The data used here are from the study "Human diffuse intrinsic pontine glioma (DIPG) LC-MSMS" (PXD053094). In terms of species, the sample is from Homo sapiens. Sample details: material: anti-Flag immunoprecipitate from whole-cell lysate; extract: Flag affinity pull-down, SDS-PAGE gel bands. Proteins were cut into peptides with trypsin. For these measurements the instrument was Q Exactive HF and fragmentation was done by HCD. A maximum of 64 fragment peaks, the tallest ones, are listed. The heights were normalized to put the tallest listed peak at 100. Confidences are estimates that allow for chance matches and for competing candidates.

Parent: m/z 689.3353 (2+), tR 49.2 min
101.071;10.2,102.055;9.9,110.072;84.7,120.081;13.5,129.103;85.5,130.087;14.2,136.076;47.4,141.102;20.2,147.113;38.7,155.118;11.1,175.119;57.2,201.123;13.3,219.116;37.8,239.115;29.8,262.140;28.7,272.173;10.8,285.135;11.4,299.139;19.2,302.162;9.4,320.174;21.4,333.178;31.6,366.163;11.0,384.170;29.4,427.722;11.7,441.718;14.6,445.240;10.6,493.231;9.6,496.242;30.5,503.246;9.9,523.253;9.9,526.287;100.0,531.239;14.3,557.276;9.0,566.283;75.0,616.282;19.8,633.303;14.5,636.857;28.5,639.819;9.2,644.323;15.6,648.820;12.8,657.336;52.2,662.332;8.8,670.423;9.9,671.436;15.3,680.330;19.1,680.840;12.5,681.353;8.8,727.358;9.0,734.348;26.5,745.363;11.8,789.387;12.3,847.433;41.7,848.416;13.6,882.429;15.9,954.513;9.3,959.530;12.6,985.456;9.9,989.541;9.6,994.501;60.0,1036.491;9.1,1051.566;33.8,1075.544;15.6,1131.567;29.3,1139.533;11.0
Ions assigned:
ion	m/z
y1 +K	147.113
y2 +D	262.140
y3 +A	333.178
y4 +Y	496.242
y5 +H	633.303
y6 +T	734.348
y7 +L	847.433
y8 +F	994.501
y9 +H	1131.567
y9++	566.283
b3 +M(ox)VH	384.170
b4 +F	531.239
b5 +L	644.323
b7 +TH	882.429
b7++	441.718
b8++ +Y	523.253
b10++ +AD	616.282
y1-H2O	129.103
y1-NH3	130.087
y9-H2O++	557.276
b3-CH4SO	320.174
b3-H2O	366.163
b6-H2O	727.358
a2	219.116
a4	503.246
p-CH4SO++	657.336
p-H2O++	680.330
TH internal	239.115
HF internal	285.135
immonium H	110.072
immonium F	120.081
immonium Y	136.076
Call: M(ox)VHFLTHYADK [99%]
Modified residues: oxidation on M1
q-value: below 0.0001
Protein match: PAT complex subunit CCDC47 (CCDC47, Q96A33)
Position in protein: 317-327
Organism: Homo sapiens
Observed mass: 1376.656 Da